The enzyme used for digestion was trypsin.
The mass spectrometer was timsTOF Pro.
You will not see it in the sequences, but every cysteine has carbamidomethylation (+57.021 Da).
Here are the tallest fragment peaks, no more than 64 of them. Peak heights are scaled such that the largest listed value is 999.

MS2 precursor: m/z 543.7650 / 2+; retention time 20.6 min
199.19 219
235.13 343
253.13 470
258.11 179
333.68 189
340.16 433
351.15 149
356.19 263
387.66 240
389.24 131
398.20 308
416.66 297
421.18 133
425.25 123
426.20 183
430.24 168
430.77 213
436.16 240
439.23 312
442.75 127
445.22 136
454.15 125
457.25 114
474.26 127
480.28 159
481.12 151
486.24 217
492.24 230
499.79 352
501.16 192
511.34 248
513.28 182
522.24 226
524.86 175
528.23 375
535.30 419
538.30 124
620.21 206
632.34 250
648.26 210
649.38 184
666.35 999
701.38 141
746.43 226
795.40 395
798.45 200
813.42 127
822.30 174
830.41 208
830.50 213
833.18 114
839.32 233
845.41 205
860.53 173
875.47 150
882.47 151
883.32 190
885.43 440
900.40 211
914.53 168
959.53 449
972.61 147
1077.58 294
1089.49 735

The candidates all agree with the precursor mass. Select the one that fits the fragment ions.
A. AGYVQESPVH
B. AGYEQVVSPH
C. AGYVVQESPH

B
The number of matched b and y ions is 3 for A, 9 for B and 4 for C.

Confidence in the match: 0.99
Fragment assignments:
- 666.35: y6
- 253.13: y2
- 340.16: y3
- 795.40: y7
- 439.23: y4
- 398.20: y7²⁺
- 333.68: y6²⁺
- 421.18: b4
- 538.30: y5